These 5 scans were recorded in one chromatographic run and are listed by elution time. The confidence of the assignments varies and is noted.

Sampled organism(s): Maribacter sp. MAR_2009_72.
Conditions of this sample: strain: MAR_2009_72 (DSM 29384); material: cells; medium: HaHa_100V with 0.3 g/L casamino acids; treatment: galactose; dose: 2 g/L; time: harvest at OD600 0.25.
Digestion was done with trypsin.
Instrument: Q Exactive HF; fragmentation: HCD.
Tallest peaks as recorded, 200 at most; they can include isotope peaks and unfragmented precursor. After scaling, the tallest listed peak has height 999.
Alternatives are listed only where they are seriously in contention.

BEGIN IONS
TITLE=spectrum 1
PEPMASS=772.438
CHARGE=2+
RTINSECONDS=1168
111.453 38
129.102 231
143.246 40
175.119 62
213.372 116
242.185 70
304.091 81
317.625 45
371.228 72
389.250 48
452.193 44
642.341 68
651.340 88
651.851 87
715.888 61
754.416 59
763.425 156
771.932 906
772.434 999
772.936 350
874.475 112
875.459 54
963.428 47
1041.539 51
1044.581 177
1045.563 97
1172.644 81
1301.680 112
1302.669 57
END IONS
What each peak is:
* 175.12 = y1+ +R
* 389.25 = y3+ +LT
* 874.48 = y7+
* 1044.58 = y9+ +GI
* 1172.64 = y10+ +Q
* 1301.68 = y11+ +E
* 651.34 = y11++
* 242.19 = b2+ +LK
* 371.23 = b3+ +E
* 642.34 = y11-H2O++
* 763.43 = prec-NH3++
* 771.93 = prec++
* 772.43 = prec++ iso1
* 772.94 = prec++ iso2
Match: LKEQGINKNELTR picked at isotope +1 (0.99)
Calculated mass: 1541.8526 Da; Backbone bonds with an ion: 6 of 12; Observed mass: 1542.861 Da (M+1 peak)

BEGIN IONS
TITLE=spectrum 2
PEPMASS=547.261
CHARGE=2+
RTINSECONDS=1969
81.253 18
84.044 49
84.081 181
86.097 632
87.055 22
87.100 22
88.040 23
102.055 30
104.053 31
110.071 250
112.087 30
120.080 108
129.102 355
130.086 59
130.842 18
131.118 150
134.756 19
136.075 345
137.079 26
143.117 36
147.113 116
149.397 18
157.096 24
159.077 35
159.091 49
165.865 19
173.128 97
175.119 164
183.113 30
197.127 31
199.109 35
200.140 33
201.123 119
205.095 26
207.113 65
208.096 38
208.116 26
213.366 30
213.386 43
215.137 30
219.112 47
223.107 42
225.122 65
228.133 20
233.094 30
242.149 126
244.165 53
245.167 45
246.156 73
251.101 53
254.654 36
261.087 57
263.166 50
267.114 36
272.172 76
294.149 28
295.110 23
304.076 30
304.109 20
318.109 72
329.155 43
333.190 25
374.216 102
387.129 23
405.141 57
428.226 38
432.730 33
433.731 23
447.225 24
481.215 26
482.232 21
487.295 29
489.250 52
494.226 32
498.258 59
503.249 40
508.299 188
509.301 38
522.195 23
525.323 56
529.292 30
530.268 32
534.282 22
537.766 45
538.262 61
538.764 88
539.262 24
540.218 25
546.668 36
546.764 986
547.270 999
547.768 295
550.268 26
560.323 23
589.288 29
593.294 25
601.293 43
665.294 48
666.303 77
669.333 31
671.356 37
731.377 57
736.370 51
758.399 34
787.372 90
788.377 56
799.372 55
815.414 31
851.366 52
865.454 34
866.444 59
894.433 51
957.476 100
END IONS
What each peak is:
* 147.11 = y1+ +K
* 294.15 = y2+ +M[+15.9949]
* 550.27 = y5+ +AAN
* 665.29 = y6+ +D
* 851.37 = y7+ +W
* 242.15 = b2+ +LQ
* 428.23 = b3+ +W
* 799.37 = b7+
* 129.10 = y1-H2O+
* 130.09 = y1-NH3+
* 601.29 = y6-CH4SO+
* 787.37 = y7-CH4SO+
* 481.22 = y8-H2O++
* 225.12 = b2-NH3+
* 537.77 = prec-H2O++
* 546.76 = prec++
* 84.04 = immonium Q-NH3
* 84.08 = immonium K-NH3
* 86.10 = immonium L/I
* 87.06 = immonium N
* 88.04 = immonium D
* 104.05 = immonium M
* 159.09 = immonium W
* 87.10 = immonium L/I iso1
* 547.27 = prec++ iso1
* 547.77 = prec++ iso2
* 788.38 = y7-CH4SO+ iso1
Match: LQWDAANM[+15.9949]K picked at isotope +1 (0.55)
Observed mass: 1092.507 Da (M+1 peak)

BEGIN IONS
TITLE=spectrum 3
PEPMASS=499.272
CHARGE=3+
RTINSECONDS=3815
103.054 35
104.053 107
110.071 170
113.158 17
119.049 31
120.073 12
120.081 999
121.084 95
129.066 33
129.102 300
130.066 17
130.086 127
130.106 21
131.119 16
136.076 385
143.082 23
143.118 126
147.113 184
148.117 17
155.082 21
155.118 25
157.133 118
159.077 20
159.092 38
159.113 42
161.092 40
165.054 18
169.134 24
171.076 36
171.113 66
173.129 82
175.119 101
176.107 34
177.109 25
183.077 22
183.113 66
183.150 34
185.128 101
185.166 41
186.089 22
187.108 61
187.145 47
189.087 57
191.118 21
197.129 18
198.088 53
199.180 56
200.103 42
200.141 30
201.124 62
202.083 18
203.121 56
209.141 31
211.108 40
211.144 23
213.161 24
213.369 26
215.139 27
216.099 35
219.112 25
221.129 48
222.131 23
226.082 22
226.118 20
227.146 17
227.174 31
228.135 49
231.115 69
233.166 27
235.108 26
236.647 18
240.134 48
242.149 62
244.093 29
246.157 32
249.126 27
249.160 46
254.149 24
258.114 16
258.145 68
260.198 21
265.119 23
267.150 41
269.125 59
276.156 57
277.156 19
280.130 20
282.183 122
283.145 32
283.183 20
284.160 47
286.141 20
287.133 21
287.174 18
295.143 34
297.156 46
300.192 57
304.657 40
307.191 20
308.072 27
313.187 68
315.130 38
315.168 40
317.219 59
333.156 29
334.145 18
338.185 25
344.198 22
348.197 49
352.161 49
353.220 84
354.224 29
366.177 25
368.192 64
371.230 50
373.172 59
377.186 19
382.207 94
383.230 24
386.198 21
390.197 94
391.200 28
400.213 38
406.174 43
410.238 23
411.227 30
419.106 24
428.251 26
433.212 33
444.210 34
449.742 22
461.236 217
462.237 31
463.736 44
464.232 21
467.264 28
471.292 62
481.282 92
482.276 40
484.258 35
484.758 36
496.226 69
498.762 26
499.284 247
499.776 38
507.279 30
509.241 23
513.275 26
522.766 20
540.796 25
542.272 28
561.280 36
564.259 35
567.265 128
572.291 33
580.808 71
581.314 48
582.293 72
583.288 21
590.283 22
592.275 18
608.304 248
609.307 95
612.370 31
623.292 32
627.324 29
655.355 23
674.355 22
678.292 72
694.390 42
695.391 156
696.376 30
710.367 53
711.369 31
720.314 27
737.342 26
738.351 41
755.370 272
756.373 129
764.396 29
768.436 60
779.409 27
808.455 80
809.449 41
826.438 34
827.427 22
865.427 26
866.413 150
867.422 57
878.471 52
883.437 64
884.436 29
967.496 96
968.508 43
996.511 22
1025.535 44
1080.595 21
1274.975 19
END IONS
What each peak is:
* 147.11 = y1+ +K
* 276.16 = y2+ +E
* 390.20 = y3+ +N
* 461.24 = y4+ +A
* 608.30 = y5+ +F
* 304.66 = y5++
* 755.37 = y6+ +F
* 883.44 = y7+ +Q
* 996.51 = y8+ +I
* 185.13 = b2+ +IA
* 313.19 = b3+ +Q
* 400.21 = b4+ +S
* 612.37 = b6+ +VI
* 129.10 = y1-H2O+
* 130.09 = y1-NH3+
* 258.15 = y2-H2O+
* 130.07 = y2-NH3++
* 373.17 = y3-NH3+
* 444.21 = y4-NH3+
* 738.35 = y6-NH3+
* 865.43 = y7-H2O+
* 866.41 = y7-NH3+
* 433.21 = y7-H2O++
* 382.21 = b4-H2O+
* 481.28 = b5-H2O+
* 157.13 = a2+
* 269.13 = internal AQS-H2O
* 282.18 = internal SVI-H2O
* 287.13 = internal AQS
* 297.16 = internal QSV-H2O
* 300.19 = internal SVI
* 315.13 = internal ANE
* 315.17 = internal QSV
* 333.16 = internal FAN
* 428.25 = internal QSVI
* 120.08 = immonium F
* 121.08 = immonium F iso1
* 130.11 = y1-H2O+ iso1
* 148.12 = y1+ iso1
* 283.18 = internal SVI-H2O iso1
* 391.20 = y3+ iso1
* 462.24 = y4+ iso1
* 609.31 = y5+ iso1
* 756.37 = y6+ iso1
* 867.42 = y7-NH3+ iso1
* 884.44 = y7+ iso1
Match: IAQSVIQFFANEK picked at isotope +1 (0.99)
Calculated mass: 1493.7878 Da; Backbone bonds with an ion: 11 of 12; Observed mass: 1494.794 Da (M+1 peak)

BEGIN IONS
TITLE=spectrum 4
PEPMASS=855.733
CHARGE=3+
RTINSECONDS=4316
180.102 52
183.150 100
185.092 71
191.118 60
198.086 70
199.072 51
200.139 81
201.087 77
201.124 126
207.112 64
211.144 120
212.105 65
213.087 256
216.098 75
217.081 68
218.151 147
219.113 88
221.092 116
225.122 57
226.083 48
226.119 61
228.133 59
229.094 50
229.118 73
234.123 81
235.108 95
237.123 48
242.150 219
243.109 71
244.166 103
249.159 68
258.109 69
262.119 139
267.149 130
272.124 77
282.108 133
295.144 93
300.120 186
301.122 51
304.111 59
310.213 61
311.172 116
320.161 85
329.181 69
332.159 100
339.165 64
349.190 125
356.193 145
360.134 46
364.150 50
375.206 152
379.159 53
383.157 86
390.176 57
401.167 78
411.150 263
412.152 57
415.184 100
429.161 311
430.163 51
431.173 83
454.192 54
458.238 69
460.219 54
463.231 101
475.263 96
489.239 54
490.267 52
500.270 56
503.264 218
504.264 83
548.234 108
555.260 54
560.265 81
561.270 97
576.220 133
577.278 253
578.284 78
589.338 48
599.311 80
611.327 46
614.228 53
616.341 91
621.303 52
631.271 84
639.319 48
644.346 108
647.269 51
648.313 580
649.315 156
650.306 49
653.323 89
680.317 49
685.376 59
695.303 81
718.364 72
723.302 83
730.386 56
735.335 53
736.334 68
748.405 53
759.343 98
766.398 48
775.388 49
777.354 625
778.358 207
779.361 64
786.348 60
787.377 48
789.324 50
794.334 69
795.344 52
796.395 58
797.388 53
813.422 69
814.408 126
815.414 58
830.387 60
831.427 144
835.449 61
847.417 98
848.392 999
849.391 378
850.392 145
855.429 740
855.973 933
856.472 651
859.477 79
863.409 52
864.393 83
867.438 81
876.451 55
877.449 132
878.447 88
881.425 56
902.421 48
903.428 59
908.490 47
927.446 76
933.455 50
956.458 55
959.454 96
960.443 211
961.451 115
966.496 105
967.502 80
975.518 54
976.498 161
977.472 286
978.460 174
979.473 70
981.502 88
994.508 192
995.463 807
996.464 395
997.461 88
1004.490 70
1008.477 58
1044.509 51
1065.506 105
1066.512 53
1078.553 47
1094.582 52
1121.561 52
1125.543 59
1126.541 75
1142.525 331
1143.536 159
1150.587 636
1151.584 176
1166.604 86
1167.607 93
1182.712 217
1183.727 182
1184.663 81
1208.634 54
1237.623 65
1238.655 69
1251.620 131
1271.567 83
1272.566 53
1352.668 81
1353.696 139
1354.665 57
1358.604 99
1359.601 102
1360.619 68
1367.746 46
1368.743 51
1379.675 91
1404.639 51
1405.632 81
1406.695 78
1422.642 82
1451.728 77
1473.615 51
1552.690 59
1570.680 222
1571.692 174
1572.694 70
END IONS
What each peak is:
* 218.15 = y2+ +AK
* 349.19 = y3+ +M
* 463.23 = y4+ +N
* 577.28 = y5+ +N
* 648.31 = y6+ +A
* 777.35 = y7+ +E
* 848.39 = y8+ +A
* 995.46 = y9+ +F
* 1142.53 = y10+ +F
* 1271.57 = y11+ +E
* 1358.60 = y12+ +S
* 1473.62 = y13+ +D
* 1570.68 = y14+ +P
* 242.15 = b2+ +LQ
* 356.19 = b3+ +N
* 503.26 = b4+ +F
* 616.34 = b5+ +I
* 730.39 = b6+ +N
* 831.43 = b7+ +T
* 994.51 = b8+ +Y
* 1422.64 = b12+
* 200.14 = y2-H2O+
* 201.12 = y2-NH3+
* 332.16 = y3-NH3+
* 759.34 = y7-H2O+
* 830.39 = y8-H2O+
* 225.12 = b2-NH3+
* 339.17 = b3-NH3+
* 599.31 = b5-NH3+
* 813.42 = b7-H2O+
* 814.41 = b7-NH3+
* 976.50 = b8-H2O+
* 977.47 = b8-NH3+
* 1404.64 = b12-H2O+
* 1405.63 = b12-NH3+
* 1552.69 = b13-NH3+
* 475.26 = a4+
* 185.09 = internal PD-CO
* 191.12 = internal FA-CO
* 198.09 = internal NT-H2O
* 199.07 = internal SE-H2O
* 201.09 = internal AE
* 213.09 = internal PD
* 216.10 = internal NT
* 217.08 = internal SE
* 219.11 = internal FA
* 228.13 = internal IN
* 229.09 = internal NN
* 234.12 = internal NF-CO
* 243.11 = internal QN
* 262.12 = internal NF
* 267.15 = internal FF-CO
* 272.12 = internal AEA
* 282.11 = internal PDS-H2O
* 295.14 = internal FF
* 300.12 = internal PDS
* 311.17 = internal INT-H2O
* 329.18 = internal INT
* 360.13 = internal NNM
* 364.15 = internal SEF
* 379.16 = internal NTY
* 390.18 = internal QNF
* 429.16 = internal PDSE
* 431.17 = internal ANNM
* 723.30 = internal PDSEFF
* 301.12 = internal PDS iso1
* 430.16 = internal PDSE iso1
* 504.26 = b4+ iso1
* 578.28 = y5+ iso1
* 649.32 = y6+ iso1
* 778.36 = y7+ iso1
* 779.36 = y7+ iso2
* 815.41 = b7-NH3+ iso1
* 849.39 = y8+ iso1
* 850.39 = y8+ iso2
* 996.46 = y9+ iso1
* 997.46 = y9+ iso2
* 1143.54 = y10+ iso1
* 1272.57 = y11+ iso1
* 1359.60 = y12+ iso1
* 1571.69 = y14+ iso1
* 1572.69 = y14+ iso2
Match: LQNFINTYPDSEFFAEANNMAK picked at isotope +1 (0.99)
Calculated mass: 2563.1689 Da; Backbone bonds with an ion: 19 of 21; Observed mass: 2564.177 Da (M+1 peak)

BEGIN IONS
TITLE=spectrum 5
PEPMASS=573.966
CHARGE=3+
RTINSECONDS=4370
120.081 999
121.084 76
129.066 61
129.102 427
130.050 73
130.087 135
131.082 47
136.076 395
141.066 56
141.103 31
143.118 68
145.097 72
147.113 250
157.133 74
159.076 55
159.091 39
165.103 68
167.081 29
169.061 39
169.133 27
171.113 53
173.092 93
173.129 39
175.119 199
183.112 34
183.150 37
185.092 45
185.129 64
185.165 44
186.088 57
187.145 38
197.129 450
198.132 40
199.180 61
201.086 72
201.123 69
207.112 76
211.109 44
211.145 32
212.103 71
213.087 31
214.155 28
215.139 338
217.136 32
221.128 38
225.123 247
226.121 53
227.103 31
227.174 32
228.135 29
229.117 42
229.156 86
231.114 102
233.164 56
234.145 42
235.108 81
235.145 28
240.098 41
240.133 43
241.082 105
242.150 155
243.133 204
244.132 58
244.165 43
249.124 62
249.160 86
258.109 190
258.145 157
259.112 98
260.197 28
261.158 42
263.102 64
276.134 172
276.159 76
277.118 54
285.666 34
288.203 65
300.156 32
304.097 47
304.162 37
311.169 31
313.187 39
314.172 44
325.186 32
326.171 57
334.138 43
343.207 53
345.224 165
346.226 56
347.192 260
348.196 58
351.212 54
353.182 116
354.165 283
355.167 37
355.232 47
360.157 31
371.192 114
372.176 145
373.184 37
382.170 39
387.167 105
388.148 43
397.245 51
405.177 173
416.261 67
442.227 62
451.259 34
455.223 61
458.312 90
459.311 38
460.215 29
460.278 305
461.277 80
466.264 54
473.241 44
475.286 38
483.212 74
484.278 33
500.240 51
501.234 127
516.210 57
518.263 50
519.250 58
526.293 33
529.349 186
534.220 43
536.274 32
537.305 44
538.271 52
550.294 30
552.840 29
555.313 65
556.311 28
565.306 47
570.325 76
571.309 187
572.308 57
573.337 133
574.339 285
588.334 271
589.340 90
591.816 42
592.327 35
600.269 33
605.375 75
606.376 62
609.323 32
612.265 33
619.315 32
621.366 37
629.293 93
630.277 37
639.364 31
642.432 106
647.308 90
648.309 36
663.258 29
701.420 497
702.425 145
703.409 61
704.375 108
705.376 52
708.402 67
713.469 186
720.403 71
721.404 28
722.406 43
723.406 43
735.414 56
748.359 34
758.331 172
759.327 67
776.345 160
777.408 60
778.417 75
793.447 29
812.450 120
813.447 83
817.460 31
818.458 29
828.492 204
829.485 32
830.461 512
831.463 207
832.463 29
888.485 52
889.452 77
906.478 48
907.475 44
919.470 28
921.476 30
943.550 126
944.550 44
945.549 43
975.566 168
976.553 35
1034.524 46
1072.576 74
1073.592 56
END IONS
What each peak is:
* 147.11 = y1+ +K
* 276.16 = y2+ +E
* 347.19 = y3+ +A
* 460.28 = y4+ +L
* 588.33 = y5+ +Q
* 701.42 = y6+ +I
* 351.21 = y6++
* 830.46 = y7+ +E
* 943.55 = y8+ +L
* 1072.58 = y9+ +E
* 243.13 = b2+ +EL
* 372.18 = b3+ +E
* 519.25 = b4+ +F
* 647.31 = b5+ +Q
* 776.35 = b6+ +E
* 129.10 = y1-H2O+
* 130.09 = y1-NH3+
* 258.15 = y2-H2O+
* 570.33 = y5-H2O+
* 571.31 = y5-NH3+
* 285.67 = y5-H2O++
* 812.45 = y7-H2O+
* 591.82 = y10-H2O++
* 225.12 = b2-H2O+
* 354.17 = b3-H2O+
* 501.23 = b4-H2O+
* 629.29 = b5-H2O+
* 630.28 = b5-NH3+
* 758.33 = b6-H2O+
* 215.14 = a2+
* 157.13 = internal LA-CO
* 173.09 = internal AE-CO
* 185.13 = internal LA
* 201.09 = internal AE
* 214.16 = internal IQ-CO
* 240.10 = internal QE-H2O
* 242.15 = internal IQ
* 249.12 = internal EF-CO
* 258.11 = internal QE
* 276.13 = internal FQ
* 277.12 = internal EF
* 313.19 = internal QLA
* 314.17 = internal LAE
* 353.18 = internal QEL-H2O
* 355.23 = internal IQL
* 371.19 = internal QEL
* 387.17 = internal EFQ-H2O
* 405.18 = internal EFQ
* 442.23 = internal QLAE
* 484.28 = internal LEIQ
* 518.26 = internal LEFQ
* 534.22 = internal EFQE
* 120.08 = immonium F
* 121.08 = immonium F iso1
* 348.20 = y3+ iso1
* 355.17 = b3-H2O+ iso1
* 461.28 = y4+ iso1
* 572.31 = y5-NH3+ iso1
* 589.34 = y5+ iso1
* 648.31 = b5+ iso1
* 702.43 = y6+ iso1
* 813.45 = y7-H2O+ iso1
* 831.46 = y7+ iso1
* 832.46 = y7+ iso2
* 944.55 = y8+ iso1
* 945.55 = y8+ iso2
Match: ELEFQELEIQLAEK picked at isotope +1 (0.99)
Calculated mass: 1717.8774 Da; Backbone bonds with an ion: 12 of 13; Observed mass: 1718.876 Da (M+1 peak)